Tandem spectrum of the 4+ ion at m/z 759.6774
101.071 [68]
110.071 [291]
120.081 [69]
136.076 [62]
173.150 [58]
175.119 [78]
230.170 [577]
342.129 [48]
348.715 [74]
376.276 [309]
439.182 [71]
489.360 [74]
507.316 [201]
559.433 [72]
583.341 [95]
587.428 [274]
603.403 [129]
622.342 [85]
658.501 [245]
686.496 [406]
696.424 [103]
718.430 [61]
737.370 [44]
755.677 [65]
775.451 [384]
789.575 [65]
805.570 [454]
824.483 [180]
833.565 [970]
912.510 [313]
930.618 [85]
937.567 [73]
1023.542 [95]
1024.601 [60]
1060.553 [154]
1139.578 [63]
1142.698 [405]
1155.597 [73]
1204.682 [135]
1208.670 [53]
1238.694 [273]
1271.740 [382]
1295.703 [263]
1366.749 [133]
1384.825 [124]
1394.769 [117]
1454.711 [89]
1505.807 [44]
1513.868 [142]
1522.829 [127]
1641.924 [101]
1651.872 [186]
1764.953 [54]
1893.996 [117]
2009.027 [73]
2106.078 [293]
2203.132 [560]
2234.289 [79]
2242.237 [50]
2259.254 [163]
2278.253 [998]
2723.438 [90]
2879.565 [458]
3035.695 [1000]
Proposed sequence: [TMT6plex]-K[TMT6plex]VFPPDEIEQVSNK[TMT6plex]DDMK[TMT6plex]
Certainty: confident
PTMs: a TMT 6/10/11-plex tag on the N-terminus, a TMT 6/10/11-plex tag on K1, a TMT 6/10/11-plex tag on K14 and a TMT 6/10/11-plex tag on K18 | Chemical formula: C124[13C]16H227N27[15N]4O40S | Monoisotopic mass: 3034.6820 Da | Mass error: -0.5 ppm | Cleavages seen: 16 of 17 | From protein: Mitochondrial carrier homolog 1 (MTCH1, Q9NZJ7) | Organism: Homo sapiens | Precursor neutral mass: 3034.680 Da
Peak identities:
101.071  imm Q
120.081  imm F
230.170  intact tag
342.129  PDE internal
376.276  y1
439.182  PPDE internal
507.316  y2
559.433  a1
587.428  b1
622.342  y3
658.501  a2
686.496  b2
737.370  y4
805.570  a3
833.565  b3
930.618  b4
1142.698  b6
1208.670  y6
1271.740  b7
1295.703  y7
1384.825  b8
1394.769  y8
1505.807  y9-NH3
1513.868  b9
1522.829  y9
1641.924  b10
1651.872  y10
1764.953  y11
1893.996  y12
2009.027  y13
2106.078  y14
2203.132  y15
3035.695  precursor

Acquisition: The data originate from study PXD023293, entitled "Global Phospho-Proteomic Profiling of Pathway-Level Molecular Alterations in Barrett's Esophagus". Organism: Homo sapiens. The sample: material: esophageal biopsy; multiplexed: Barrett's esophagus, paired adjacent normal and non-Barrett's control biopsies. Protease used: trypsin. What were the spectra measured on? Q Exactive HF-X. Where isotope peaks gave a fragment's charge, it was converted to its singly charged m/z.